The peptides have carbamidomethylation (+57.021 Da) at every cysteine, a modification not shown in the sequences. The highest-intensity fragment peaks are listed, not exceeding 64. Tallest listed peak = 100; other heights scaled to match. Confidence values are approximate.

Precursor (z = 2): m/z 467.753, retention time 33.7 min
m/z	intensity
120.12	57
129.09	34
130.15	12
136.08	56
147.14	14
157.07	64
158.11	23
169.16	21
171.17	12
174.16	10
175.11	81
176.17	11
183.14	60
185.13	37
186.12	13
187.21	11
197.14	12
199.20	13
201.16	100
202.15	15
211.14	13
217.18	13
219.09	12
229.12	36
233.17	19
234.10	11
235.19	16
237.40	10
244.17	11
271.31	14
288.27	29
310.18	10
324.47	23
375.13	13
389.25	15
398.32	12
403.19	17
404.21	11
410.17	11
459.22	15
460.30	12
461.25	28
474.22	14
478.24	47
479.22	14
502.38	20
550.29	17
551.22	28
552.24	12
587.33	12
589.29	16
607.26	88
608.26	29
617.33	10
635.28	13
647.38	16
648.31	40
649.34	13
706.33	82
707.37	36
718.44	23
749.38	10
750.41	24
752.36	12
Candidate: EVVEW[+3.9949]LR - 90%
Elemental formula: C42H67N11O13 | Theoretical neutral mass: 933.4920 Da | Explained intensity: 45% | Bonds covered: 6 of 6 | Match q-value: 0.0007 | Protein match: 2-amino-3-ketobutyrate coenzyme A ligase (kbl, P0AB78) | Taxon: Escherichia coli | Order taken from the database: none
Matched peaks:
- 175.11: y1
- 288.27: y2
- 478.24: y3
- 607.26: y4
- 706.33: y5
- 403.19: y6(2+)
- 229.12: b2
- 647.38: b5
- 157.07: y1-18
- 461.25: y3-17
- 589.29: y4-18
- 211.14: b2-18
- 310.18: b3-18
- 201.16: a2
- 479.22: y3 isotope
- 608.26: y4 isotope
- 707.37: y5 isotope

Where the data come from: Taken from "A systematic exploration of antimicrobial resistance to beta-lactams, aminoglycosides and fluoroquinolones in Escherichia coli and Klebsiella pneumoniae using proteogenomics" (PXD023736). Organism: Escherichia coli. Peptides were generated by digestion with trypsin. Acquired on Orbitrap Fusion Lumos with HCD. Low-resolution MS/MS; allow 0.5 m/z on fragment masses.